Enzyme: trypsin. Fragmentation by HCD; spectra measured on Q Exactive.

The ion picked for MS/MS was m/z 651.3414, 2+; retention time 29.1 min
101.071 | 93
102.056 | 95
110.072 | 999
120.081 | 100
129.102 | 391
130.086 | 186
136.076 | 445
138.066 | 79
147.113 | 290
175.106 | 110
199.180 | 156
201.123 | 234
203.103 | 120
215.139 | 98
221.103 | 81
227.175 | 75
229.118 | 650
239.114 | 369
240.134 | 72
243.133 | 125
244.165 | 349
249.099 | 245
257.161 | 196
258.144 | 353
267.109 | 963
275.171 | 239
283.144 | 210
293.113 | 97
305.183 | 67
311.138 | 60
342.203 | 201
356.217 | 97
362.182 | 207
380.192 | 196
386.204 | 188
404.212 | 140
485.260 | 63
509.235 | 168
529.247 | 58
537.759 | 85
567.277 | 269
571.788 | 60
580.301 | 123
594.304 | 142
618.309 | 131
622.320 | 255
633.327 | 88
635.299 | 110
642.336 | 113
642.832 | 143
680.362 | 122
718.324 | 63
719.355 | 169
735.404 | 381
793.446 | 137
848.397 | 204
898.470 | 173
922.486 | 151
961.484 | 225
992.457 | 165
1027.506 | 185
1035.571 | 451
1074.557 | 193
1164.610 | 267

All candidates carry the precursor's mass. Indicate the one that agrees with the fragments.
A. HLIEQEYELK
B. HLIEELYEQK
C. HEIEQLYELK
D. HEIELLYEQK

Candidate D. Counting the matched b and y ions gives 2 for A, 10 for B, 8 for C and 16 for D.

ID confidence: 99%
Peaks accounted for: imm Q 101.071 | imm E 102.056 | imm H 110.072 | y1-H2O 129.102 | y1-NH3 130.086 | imm Y 136.076 | y1 147.113 | internal-LL-CO 199.180 | internal-EI-CO 215.139 | internal-LL 227.175 | a2 239.114 | internal-EI 243.133 | b2-H2O 249.099 | y2-H2O 257.161 | y2-NH3 258.144 | b2 267.109 | y2 275.171 | internal-YE 293.113 | internal-IEL 356.217 | b3-H2O 362.182 | b3 380.192 | y3-H2O 386.204 | y3 404.212 | internal-EIEL 485.260 | b4 509.235 | y4 567.277 | b5 622.320 | precursor-H2O 2+ 642.336 | precursor-NH3 2+ 642.832 | y5 680.362 | b6 735.404 | y6 793.446 | b7 898.470 | y7 922.486 | b8 1027.506 | y8 1035.571 | y9 1164.610